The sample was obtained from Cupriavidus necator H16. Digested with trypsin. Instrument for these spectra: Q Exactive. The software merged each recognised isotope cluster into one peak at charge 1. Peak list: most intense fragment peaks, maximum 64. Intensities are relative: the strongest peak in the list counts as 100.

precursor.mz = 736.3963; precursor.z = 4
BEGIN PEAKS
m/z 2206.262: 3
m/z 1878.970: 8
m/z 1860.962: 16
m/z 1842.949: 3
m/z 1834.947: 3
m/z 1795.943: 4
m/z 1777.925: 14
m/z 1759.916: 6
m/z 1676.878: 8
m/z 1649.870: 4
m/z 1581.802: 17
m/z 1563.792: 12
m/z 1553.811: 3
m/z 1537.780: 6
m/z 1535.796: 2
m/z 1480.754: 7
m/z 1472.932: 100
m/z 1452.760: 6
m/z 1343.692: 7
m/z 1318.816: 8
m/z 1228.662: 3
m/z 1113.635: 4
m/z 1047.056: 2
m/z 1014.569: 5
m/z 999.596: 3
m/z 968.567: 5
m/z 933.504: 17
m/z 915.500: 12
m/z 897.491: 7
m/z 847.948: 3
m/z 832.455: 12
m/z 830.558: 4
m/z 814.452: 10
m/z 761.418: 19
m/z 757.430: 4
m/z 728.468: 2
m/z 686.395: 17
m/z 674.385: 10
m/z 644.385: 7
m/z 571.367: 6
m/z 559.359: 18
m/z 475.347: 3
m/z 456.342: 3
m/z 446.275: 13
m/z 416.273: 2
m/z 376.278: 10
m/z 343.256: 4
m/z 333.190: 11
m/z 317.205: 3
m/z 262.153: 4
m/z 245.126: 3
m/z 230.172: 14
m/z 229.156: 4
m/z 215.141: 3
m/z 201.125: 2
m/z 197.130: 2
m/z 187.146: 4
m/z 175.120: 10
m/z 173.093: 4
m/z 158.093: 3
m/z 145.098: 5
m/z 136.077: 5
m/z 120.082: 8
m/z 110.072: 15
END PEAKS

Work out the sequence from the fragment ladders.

Precursor at m/z 736.3963 and 4+, hence neutral mass 2941.556 Da.

The y ladder begins at 19.018 (water plus a proton) and is read from the C-terminus:
y1 175.120: +156.102 = R
y2 262.153: +87.033 = S
y3 333.190: +71.037 = A
y4 446.275: +113.085 = L/I
y5 559.359: +113.084 = L/I
y6 674.385: +115.026 = D
y7 761.418: +87.033 = S
y8 832.455: +71.037 = A
y9 933.504: +101.049 = T
From the last y ion up to MH+: 2009.06 = a gap of unknown composition

The b ions, taken from the N-terminus, build up from a proton (1.007):
b1 343.256: +342.249 = L/I with the terminal +229.16
b2 456.342: +113.086 = L/I
b3 571.367: +115.025 = D
b4 686.395: +115.028 = D
b5 757.430: +71.035 = A
b6 814.452: +57.022 = G
b7 915.500: +101.048 = T
b8 1014.569: +99.069 = V
b9 1113.635: +99.066 = V
b10 1228.662: +115.027 = D
b11 1343.692: +115.030 = D
b12 1480.754: +137.062 = H
b13 1581.802: +101.048 = T
b15 1795.943: +214.141 = a gap that could be L/I + T

The complement of y 933.504 lies 214.12 from b 1795.943: a gap that could be L/I + T

Sequence with mass gaps: [TMT6plex]-LLDDAGTVVDDHT{214.141}{214.12}TASDLLASR. Mass does not tell L from I, so L stands for either.

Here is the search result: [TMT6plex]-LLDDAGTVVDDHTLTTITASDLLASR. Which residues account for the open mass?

214.141 Da is LT, whose residues add up to 214.132.
214.12 Da is TI, whose residues add up to 214.132.
Total: 2941.545 Da calculated, 2941.556 Da from the precursor.

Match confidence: secure, 99%
Peak annotations:
  110.072 H immonium
  145.098 int. TA-28
  158.093 y1-17
  173.093 int. TA
  175.120 y1
  187.146 int. TL-28
  197.130 int. TL-18
  201.125 int. TV
  215.141 int. TL
  230.172 cleaved tag
  245.126 y2-17
  262.153 y2
  333.190 y3
  343.256 b1
  446.275 y4
  456.342 b2
  559.359 y5
  571.367 b3
  674.385 y6
  686.395 b4
  757.430 b5
  761.418 y7
  814.452 b6
  832.455 y8
  847.948 b14^2
  897.491 b7-18
  915.500 b7
  933.504 y9
  1014.569 b8
  1047.056 b18-18^2
  1113.635 b9
  1228.662 b10
  1343.692 b11
  1452.760 a12
  1480.754 b12
  1553.811 a13
  1563.792 b13-18
  1581.802 b13
  1676.878 b14-18
  1777.925 b15-18
  1795.943 b15
  1878.970 b16-18